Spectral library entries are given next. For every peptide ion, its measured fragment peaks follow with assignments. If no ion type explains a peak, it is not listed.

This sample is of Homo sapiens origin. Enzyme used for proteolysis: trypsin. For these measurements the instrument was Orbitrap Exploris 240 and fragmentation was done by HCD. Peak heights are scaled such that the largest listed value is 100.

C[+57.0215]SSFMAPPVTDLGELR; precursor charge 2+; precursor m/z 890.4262
• {120.081, 9} imm. F
• {133.042, 6} a1
• {175.119, 9} y1
• {201.124, 4} int. VT
• {220.075, 3} a2
• {229.120, 3} int. DL
• {235.109, 3} int. SF
• {248.070, 6} b2
• {288.204, 4} y2
• {304.128, 2} int. SSF-H2O
• {317.091, 10} b3-H2O
• {322.138, 2} int. SSF
• {335.102, 6} b3
• {366.147, 2} int. SFM
• {454.177, 3} a4
• {464.159, 7} b4-H2O
• {482.174, 4} b4
• {548.804, 19} y10^2+
• {587.351, 11} y5
• {613.215, 2} b5
• {666.238, 2} b6-H2O
• {702.373, 3} y6
• {803.422, 4} y7
• {902.490, 2} y8
• {999.545, 11} y9
• {1078.579, 2} y10-H2O
• {1079.584, 4} y10-NH3
• {1096.600, 100} y10
• {1167.638, 25} y11
• {1298.673, 13} y12
• {1445.756, 4} y13
• {1532.770, 3} y14
• {1533.773, 3} y14 isotope
P(correct): 99%

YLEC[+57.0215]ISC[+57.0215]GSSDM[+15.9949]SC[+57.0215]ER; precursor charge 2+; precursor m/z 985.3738
• {136.075, 30} imm. Y
• {249.159, 45} a2
• {272.071, 14} int. EC[+57.0215]-H2O
• {277.155, 42} b2
• {290.080, 21} int. EC[+57.0215]
• {406.196, 24} b3
• {900.327, 23} y7
• {987.362, 19} y8
• {1044.370, 39} y9
• {1140.410, 17} y10-CH4SO
• {1204.405, 47} y10
• {1227.437, 70} y11-CH4SO
• {1291.440, 100} y11
• {1404.516, 22} y12
• {1564.533, 14} y13
P(correct): 99%